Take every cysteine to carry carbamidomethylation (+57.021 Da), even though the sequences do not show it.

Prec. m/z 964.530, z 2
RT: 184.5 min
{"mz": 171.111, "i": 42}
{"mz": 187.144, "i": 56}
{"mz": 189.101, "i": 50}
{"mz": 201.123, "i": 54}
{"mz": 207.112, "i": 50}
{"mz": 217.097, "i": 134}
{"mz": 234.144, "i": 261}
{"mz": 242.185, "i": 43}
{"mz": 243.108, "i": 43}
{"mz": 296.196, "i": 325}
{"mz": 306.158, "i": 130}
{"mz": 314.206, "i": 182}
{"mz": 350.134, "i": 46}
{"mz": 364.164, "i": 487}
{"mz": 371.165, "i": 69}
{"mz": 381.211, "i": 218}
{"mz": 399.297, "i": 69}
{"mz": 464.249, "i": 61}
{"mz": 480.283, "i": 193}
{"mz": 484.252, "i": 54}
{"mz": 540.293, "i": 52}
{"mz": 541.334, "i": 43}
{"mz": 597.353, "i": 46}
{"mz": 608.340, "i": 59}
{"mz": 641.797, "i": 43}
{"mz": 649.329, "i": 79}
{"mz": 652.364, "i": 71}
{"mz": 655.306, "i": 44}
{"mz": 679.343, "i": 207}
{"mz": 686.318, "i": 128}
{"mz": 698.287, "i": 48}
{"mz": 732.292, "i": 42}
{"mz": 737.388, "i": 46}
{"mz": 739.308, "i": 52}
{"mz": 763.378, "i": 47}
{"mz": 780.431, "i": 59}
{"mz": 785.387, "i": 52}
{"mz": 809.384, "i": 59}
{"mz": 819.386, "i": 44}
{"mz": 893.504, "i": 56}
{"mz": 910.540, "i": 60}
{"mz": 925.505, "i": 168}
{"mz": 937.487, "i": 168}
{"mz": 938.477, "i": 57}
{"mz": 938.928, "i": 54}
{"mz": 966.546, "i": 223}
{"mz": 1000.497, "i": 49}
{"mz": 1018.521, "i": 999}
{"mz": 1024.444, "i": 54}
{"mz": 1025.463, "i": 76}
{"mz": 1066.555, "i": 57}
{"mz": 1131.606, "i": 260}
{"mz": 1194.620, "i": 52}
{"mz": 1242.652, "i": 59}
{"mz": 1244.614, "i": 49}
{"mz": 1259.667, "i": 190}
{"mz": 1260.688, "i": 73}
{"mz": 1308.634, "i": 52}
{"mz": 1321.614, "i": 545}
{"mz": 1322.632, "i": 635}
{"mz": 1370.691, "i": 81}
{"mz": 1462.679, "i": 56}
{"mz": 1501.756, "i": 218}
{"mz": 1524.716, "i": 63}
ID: LSLLNQQLPIESQMVSK
P(correct): 99%
Other possibilities: nothing close
Modified residues: none; Theoretical neutral mass: 1927.0448 Da; Intensity explained: 41%; Bonds covered: 10 of 16; From protein: U5 small nuclear ribonucleoprotein 200 kDa helicase (SNRNP200, O75643); Taxon: Homo sapiens; Observed mass: 1927.045 Da
Ions assigned:
{"mz": 171.111, "i": 42} = unknown
{"mz": 187.144, "i": 56} = unknown
{"mz": 189.101, "i": 50} = unknown
{"mz": 201.123, "i": 54} = b2
{"mz": 207.112, "i": 50} = unknown
{"mz": 217.097, "i": 134} = unknown
{"mz": 234.144, "i": 261} = y2
{"mz": 242.185, "i": 43} = unknown
{"mz": 243.108, "i": 43} = unknown
{"mz": 296.196, "i": 325} = b3-H2O
{"mz": 306.158, "i": 130} = unknown
{"mz": 314.206, "i": 182} = b3
{"mz": 350.134, "i": 46} = unknown
{"mz": 364.164, "i": 487} = unknown
{"mz": 371.165, "i": 69} = internal NQQ
{"mz": 381.211, "i": 218} = unknown
{"mz": 399.297, "i": 69} = unknown
{"mz": 464.249, "i": 61} = y4
{"mz": 480.283, "i": 193} = unknown
{"mz": 484.252, "i": 54} = internal LNQQ
{"mz": 540.293, "i": 52} = unknown
{"mz": 541.334, "i": 43} = b5
{"mz": 597.353, "i": 46} = unknown
{"mz": 608.340, "i": 59} = unknown
{"mz": 641.797, "i": 43} = unknown
{"mz": 649.329, "i": 79} = unknown
{"mz": 652.364, "i": 71} = b6-NH3
{"mz": 655.306, "i": 44} = unknown
{"mz": 679.343, "i": 207} = y6
{"mz": 686.318, "i": 128} = internal PIESQM
{"mz": 698.287, "i": 48} = unknown
{"mz": 732.292, "i": 42} = unknown
{"mz": 737.388, "i": 46} = unknown
{"mz": 739.308, "i": 52} = unknown
{"mz": 763.378, "i": 47} = unknown
{"mz": 780.431, "i": 59} = unknown
{"mz": 785.387, "i": 52} = unknown
{"mz": 809.384, "i": 59} = unknown
{"mz": 819.386, "i": 44} = unknown
{"mz": 893.504, "i": 56} = b8-NH3
{"mz": 910.540, "i": 60} = b8
{"mz": 925.505, "i": 168} = unknown
{"mz": 937.487, "i": 168} = unknown
{"mz": 938.477, "i": 57} = unknown
{"mz": 938.928, "i": 54} = unknown
{"mz": 966.546, "i": 223} = unknown
{"mz": 1000.497, "i": 49} = unknown
{"mz": 1018.521, "i": 999} = y9
{"mz": 1024.444, "i": 54} = unknown
{"mz": 1025.463, "i": 76} = unknown
{"mz": 1066.555, "i": 57} = unknown
{"mz": 1131.606, "i": 260} = y10
{"mz": 1194.620, "i": 52} = unknown
{"mz": 1242.652, "i": 59} = unknown
{"mz": 1244.614, "i": 49} = unknown
{"mz": 1259.667, "i": 190} = y11
{"mz": 1260.688, "i": 73} = unknown
{"mz": 1308.634, "i": 52} = unknown
{"mz": 1321.614, "i": 545} = unknown
{"mz": 1322.632, "i": 635} = unknown
{"mz": 1370.691, "i": 81} = y12-NH3
{"mz": 1462.679, "i": 56} = unknown
{"mz": 1501.756, "i": 218} = y13
{"mz": 1524.716, "i": 63} = unknown

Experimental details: This one is from Homo sapiens. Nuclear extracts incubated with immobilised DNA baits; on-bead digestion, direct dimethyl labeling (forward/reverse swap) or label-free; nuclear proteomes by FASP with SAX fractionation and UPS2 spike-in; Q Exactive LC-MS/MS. The sample: strain: K562; treatment: none (nuclear proteome); extract: nuclear extract, FASP digest; method: label-free, UPS2 spike-in. Fragmentation = HCD.